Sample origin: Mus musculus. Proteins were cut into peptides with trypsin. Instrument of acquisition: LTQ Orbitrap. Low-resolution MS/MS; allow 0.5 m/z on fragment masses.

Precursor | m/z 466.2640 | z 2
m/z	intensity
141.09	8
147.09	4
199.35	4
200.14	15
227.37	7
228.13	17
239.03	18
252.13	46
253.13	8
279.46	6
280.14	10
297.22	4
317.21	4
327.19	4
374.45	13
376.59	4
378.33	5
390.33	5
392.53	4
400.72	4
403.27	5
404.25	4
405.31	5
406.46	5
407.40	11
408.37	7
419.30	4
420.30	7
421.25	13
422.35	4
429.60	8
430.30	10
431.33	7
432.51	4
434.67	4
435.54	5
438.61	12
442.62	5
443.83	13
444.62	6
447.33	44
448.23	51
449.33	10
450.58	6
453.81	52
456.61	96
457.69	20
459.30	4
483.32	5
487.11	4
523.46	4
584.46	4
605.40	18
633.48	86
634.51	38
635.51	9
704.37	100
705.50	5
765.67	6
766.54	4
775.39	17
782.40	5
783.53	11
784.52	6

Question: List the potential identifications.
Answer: [Carbamidomethyl]-VAVEELSK - 0.85

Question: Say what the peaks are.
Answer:
- 704.37: y6
- 605.40: y5
- 228.13: b2
- 775.39: y7
- 200.14: a2
- 705.50: y6 M+1
- 459.30: y4-NH3
- 327.19: b3
- 147.09: y1